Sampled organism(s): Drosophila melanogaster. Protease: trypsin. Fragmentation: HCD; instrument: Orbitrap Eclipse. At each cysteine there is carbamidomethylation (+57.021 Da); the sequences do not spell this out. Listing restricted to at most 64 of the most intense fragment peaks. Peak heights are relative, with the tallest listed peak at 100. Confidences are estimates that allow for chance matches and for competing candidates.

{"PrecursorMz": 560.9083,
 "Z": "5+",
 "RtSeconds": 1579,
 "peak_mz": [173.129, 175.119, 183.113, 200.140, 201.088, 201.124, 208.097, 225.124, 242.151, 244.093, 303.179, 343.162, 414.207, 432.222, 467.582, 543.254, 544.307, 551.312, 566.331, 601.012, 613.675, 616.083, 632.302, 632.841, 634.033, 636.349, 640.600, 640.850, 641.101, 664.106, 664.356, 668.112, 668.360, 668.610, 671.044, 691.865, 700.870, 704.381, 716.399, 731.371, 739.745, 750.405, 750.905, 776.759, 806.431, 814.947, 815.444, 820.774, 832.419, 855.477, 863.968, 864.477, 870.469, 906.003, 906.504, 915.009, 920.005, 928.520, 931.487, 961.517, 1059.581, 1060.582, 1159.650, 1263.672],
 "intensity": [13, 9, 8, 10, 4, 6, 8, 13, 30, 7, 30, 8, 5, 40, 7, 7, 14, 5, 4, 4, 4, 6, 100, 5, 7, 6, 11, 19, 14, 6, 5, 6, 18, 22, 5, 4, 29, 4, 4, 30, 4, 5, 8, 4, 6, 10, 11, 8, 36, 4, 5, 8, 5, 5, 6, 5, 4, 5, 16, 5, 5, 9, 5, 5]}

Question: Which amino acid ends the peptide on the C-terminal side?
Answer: Arginine (R)

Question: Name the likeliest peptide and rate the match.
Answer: LQVDQAKYKNLVHGFKVTVAEEGAR (confidence 0.99)

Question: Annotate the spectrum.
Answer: y(1) = 175.12; y(3) = 303.18; y(4) = 432.22; y(6) = 632.30; y(7) = 731.37; y(8) = 832.42; y(9) = 931.49; y(10) = 1059.58; y(12) = 1263.67; y(13)^2+ = 700.87; y(13)^3+ = 467.58; y(14)^2+ = 750.41; y(16)^2+ = 863.97; y(20)^3+ = 739.75; y(22)^3+ = 820.77; b(2) = 242.15; y(4)-H2O = 414.21; y(5)-H2O = 543.25; y(13)-H2O^2+ = 691.87; b(2)-NH3 = 225.12; internal VT-CO = 173.13; internal VT-H2O = 183.11; internal AK = 200.14; internal AE = 201.09; internal VT = 201.12; internal DQ = 244.09; internal QVD = 343.16; y(14)^2+ iso1 = 750.91; y(16)^2+ iso1 = 864.48

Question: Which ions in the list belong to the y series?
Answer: y1, y3, y4, y6, y7, y8, y9, y10, y12, y13, y14, y16, y20 and y22.

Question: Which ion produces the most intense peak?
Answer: That's y(6) at m/z 632.302, in other words the last 6 residues (AEEGAR), charge 1+.

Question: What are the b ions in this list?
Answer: b2.

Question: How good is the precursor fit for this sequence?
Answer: The theoretical value, m/z 560.9079, yields a relative error of +0.7 ppm.